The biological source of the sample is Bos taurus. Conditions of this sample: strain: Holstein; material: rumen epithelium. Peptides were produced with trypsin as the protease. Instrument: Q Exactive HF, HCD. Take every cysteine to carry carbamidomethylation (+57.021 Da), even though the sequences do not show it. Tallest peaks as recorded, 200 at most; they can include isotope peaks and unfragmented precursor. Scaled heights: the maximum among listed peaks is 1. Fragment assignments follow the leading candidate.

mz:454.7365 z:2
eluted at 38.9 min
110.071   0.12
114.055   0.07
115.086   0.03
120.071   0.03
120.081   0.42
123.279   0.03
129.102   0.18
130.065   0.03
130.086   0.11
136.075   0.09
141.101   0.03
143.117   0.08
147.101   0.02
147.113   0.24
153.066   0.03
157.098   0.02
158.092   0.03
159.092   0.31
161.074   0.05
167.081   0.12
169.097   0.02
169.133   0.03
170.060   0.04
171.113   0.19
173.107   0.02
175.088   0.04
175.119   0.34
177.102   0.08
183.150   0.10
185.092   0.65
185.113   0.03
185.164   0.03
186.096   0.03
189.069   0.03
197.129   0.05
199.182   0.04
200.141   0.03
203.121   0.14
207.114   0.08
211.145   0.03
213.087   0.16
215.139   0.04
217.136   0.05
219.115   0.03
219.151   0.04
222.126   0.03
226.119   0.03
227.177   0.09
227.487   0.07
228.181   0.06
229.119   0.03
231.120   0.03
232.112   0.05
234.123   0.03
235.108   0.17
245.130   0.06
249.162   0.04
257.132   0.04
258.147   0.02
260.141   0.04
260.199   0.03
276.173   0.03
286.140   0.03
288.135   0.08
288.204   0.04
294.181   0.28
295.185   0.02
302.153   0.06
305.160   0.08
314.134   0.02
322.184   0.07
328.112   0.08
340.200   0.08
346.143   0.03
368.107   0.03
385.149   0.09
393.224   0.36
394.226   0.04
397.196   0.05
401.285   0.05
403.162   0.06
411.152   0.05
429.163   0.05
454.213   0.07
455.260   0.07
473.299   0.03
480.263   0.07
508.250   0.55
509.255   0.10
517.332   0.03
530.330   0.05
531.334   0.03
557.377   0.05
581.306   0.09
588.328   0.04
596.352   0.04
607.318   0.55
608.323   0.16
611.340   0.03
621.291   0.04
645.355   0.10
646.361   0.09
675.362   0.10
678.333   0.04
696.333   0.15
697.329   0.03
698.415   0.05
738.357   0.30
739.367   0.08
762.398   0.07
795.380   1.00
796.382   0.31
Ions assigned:
m/z 175.119: y1 +R
m/z 322.184: y2 +F
m/z 393.224: y3 +A
m/z 508.250: y4 +D
m/z 607.318: y5 +V
m/z 738.357: y6 +M
m/z 795.380: y7 +G
m/z 171.113: b2 +LG
m/z 302.153: b3 +M
m/z 158.092: y1-NH3
m/z 305.160: y2-NH3
m/z 143.117: a2
m/z 286.140: internal VDA
m/z 288.135: internal GMV
m/z 346.143: internal MVD
m/z 403.162: internal GMVD
m/z 120.081: imm F
m/z 394.226: y3 isotope
m/z 509.255: y4 isotope
m/z 608.323: y5 isotope
m/z 739.367: y6 isotope
m/z 796.382: y7 isotope
Proposed peptide: LGMVDAFR
Match confidence: secure, 99%
Mods: none; Calculated mass: 907.4586 Da; Share of listed intensity explained: 44%; Bond coverage: 7 of 7; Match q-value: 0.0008; Precursor neutral mass: 907.458 Da